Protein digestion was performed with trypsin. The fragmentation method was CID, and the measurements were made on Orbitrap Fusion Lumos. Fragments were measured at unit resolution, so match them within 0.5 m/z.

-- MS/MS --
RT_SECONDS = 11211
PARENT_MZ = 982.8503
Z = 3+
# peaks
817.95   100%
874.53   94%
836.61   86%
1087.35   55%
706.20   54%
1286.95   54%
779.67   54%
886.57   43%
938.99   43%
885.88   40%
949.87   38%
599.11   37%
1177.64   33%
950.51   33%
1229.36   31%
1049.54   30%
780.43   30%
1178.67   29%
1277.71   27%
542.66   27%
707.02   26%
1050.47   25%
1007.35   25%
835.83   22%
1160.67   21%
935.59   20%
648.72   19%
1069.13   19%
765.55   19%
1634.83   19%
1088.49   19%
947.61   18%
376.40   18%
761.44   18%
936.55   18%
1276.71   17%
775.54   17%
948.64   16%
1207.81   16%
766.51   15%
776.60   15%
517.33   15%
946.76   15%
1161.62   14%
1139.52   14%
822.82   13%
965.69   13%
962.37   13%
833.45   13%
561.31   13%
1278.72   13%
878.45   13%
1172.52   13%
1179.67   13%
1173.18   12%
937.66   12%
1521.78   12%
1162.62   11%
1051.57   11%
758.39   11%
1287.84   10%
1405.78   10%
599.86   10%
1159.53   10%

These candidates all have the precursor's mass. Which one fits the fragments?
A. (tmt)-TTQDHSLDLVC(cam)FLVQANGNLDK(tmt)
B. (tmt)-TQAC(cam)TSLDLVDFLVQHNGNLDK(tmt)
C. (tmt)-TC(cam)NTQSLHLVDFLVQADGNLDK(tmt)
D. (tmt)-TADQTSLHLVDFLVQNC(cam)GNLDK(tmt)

Option: D; peptide: (tmt)-TADQTSLHLVDFLVQNC(cam)GNLDK(tmt). Matching the b and y ions to the spectrum gives 4 for A, 4 for B, 4 for C and 18 for D.

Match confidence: 0.99
Labelled peaks: 376.40 y1, 517.33 b3, 542.66 b8^2, 599.11 b9^2, 648.72 b10^2, 706.20 b11^2, 758.39 y5-17, 775.54 y5, 779.67 b12^2, 833.45 b6, 835.83 b13^2, 885.88 b14^2, 935.59 y6, 949.87 b15^2, 1049.54 y7, 1050.47 y7 isotope, 1159.53 y8-18, 1172.52 b19^2, 1177.64 y8, 1276.71 y9, 1634.83 y12-17